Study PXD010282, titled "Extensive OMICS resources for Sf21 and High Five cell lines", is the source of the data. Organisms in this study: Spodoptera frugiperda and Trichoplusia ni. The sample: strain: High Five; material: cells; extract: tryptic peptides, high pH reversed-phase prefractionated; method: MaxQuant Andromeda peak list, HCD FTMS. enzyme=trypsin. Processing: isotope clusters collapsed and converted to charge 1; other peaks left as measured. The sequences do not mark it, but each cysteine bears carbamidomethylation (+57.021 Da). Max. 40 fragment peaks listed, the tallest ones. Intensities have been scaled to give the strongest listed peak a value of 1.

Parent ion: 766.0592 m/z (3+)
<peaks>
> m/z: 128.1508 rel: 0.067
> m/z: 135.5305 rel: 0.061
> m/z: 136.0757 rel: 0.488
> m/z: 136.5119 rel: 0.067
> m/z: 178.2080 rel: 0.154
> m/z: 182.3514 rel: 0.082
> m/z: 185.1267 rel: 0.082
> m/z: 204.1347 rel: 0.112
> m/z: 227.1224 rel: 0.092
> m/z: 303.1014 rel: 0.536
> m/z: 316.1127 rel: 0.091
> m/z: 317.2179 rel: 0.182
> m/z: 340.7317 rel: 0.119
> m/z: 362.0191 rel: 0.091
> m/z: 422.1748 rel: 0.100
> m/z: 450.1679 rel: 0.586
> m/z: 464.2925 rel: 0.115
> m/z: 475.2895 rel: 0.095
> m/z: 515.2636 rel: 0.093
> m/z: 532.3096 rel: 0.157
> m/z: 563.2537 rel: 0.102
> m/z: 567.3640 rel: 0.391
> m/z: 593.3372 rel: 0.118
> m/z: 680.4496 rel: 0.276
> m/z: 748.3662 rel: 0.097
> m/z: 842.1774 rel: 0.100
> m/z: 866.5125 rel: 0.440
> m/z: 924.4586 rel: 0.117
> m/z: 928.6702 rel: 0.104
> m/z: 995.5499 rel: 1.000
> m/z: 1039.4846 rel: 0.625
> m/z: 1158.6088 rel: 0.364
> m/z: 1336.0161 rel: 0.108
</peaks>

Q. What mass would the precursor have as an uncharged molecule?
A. 2295.156 Da [(m/z − 1.00728) × 3].

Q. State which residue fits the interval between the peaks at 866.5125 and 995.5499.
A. The gap is 129.0374, which matches glutamate (E), residue mass 129.0426.

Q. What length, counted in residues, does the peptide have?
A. Length: 21 residues.

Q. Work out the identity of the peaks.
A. 136.0757 (imm(Y)), 185.1267 (IA internal), 316.1127 (ADE internal), 317.2179 (y(3)), 340.7317 (b(6)^2+), 475.2895 (y(5)), 532.3096 (y(6)), 567.3640 (b(5)), 680.4496 (b(6)), 866.5125 (b(8)), 924.4586 (y(9)), 995.5499 (b(9)), 1039.4846 (y(10)), 1158.6088 (b(10))

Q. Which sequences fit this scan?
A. RTLPVIADEYVDMNFGTGAVK
ID confidence: very high

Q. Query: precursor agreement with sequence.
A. m/z (calc) = 766.0596; error = -0.5 ppm.

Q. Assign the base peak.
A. m/z 995.5499 is labelled b(9), which refers to the first 9 residues (RTLPVIADE), charge 1+.

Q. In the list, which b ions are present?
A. b5, b6, b8, b9 and b10.

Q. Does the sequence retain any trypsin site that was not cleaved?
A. missed=1; after R1.